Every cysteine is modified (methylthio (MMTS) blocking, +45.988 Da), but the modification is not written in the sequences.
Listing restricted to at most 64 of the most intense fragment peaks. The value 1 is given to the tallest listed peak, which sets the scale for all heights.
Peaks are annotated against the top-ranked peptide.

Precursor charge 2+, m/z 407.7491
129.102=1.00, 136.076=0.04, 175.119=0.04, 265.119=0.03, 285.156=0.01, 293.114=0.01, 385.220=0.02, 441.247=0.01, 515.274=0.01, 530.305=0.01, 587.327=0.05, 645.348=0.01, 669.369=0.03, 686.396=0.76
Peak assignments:
175.119: y1
285.156: internal AAAA
385.220: y3-NH3
669.369: y7-NH3
686.396: y7
Peptide: KAAAAAK[Formyl]R
Conf.: very low
Observed mass: 813.484 Da

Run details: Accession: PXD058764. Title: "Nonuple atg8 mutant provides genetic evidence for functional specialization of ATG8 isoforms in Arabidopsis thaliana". Source species: Arabidopsis thaliana. The sample: strain: Col-0; material: seedlings, 7-day-old; extract: streptavidin pull-down of biotinylated proteins, on-bead trypsin digest. Protease for the digest: trypsin. The fragmentation method was HCD, and the measurements were made on Orbitrap Exploris 480.